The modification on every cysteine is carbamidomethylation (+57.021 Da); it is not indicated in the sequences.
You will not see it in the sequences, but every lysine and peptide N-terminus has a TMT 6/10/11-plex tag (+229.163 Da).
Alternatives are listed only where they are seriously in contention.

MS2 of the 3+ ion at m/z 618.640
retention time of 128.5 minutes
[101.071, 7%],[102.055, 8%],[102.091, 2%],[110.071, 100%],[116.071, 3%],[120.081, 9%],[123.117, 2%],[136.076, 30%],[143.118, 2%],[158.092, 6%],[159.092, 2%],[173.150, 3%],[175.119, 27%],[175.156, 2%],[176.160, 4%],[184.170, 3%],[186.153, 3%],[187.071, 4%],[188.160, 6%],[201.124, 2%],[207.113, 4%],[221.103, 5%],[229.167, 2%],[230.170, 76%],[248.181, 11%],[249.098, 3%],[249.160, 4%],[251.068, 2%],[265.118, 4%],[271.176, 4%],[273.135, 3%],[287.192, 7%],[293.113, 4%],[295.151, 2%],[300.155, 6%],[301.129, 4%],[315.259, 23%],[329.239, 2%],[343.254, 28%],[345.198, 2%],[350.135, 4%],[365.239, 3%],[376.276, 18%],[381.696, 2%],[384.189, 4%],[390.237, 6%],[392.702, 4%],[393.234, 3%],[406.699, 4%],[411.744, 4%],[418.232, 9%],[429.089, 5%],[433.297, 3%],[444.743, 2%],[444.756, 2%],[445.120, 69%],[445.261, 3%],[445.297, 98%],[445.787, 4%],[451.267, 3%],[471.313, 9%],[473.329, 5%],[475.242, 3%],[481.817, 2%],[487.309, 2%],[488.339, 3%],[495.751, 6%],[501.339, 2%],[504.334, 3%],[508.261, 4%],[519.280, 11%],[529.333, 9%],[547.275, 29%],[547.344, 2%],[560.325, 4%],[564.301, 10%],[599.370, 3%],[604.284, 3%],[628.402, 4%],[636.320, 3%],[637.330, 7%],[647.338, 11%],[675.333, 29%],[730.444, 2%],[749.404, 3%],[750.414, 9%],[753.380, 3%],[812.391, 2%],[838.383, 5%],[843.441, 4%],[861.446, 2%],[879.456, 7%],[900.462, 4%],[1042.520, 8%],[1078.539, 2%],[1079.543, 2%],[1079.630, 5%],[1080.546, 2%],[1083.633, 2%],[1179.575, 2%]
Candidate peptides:
1. GMEQHYELGEYIR [99%]
Mods: only the fixed ones
Elemental formula: C79[13C]4H125N20[15N]O25S
Calculated mass: 1852.8981 Da
Matched intensity: 46%
Cleavages seen: 10 of 12
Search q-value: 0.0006
Protein: Prostatic acid phosphatase (ACP3, P15309)
Position in protein: 74-86
Termini: one end was not made by the enzyme
Peak annotations: 101.071 -> imm Q, 102.055 -> imm E, 110.071 -> imm H, 136.076 -> imm Y, 158.092 -> y1-NH3, 175.119 -> y1, 230.170 -> intact tag, 271.176 -> y2-NH3, 287.192 -> b1, 300.155 -> int ELG, 350.135 -> int GEY, 390.237 -> a2, 406.699 -> b5++, 418.232 -> b2, 451.267 -> y3, 519.280 -> a3, 547.275 -> b3, 637.330 -> y5, 647.338 -> a4, 675.333 -> b4, 750.414 -> y6, 812.391 -> b5, 861.446 -> y7-H2O, 879.456 -> y7, 1042.520 -> y8, 1179.575 -> y9

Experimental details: Sample organism: Homo sapiens. Conditions of this sample: material: seminal plasma. Digestion protease: trypsin. Mass spectrometer LTQ Orbitrap Velos, fragmentation HCD.